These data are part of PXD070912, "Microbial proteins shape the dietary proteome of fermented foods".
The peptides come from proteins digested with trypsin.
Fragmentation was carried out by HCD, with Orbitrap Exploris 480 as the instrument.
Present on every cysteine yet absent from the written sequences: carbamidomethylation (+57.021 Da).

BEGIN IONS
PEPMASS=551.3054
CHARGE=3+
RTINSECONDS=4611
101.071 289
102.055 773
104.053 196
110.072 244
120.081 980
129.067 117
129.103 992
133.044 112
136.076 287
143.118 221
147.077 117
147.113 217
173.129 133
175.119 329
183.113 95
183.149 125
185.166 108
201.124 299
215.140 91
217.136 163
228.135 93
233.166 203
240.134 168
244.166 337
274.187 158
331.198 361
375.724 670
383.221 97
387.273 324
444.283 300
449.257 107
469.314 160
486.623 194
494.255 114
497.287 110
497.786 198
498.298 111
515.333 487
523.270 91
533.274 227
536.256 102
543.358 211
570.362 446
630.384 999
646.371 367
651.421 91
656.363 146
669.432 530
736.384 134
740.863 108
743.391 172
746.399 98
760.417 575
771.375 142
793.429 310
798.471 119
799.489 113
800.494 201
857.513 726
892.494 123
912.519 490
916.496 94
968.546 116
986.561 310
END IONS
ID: FLKEAFGVNMQIVR
Certainty: 99%
Elemental formula: C76H122N20O19S
Precursor error: +1.7 ppm
Explained intensity: 32%
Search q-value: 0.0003
Order not shown by the fragments: F1-F6
Fragment annotation:
mz,ion
175.12,y1
274.19,y2
387.27,y3
515.33,y4
646.37,y5
760.42,y6
916.50,y8
793.43,b7
892.49,b8
498.30,y4-17
743.39,y6-17
233.17,a2
101.07,Q immonium
102.06,E immonium
104.05,M immonium
120.08,F immonium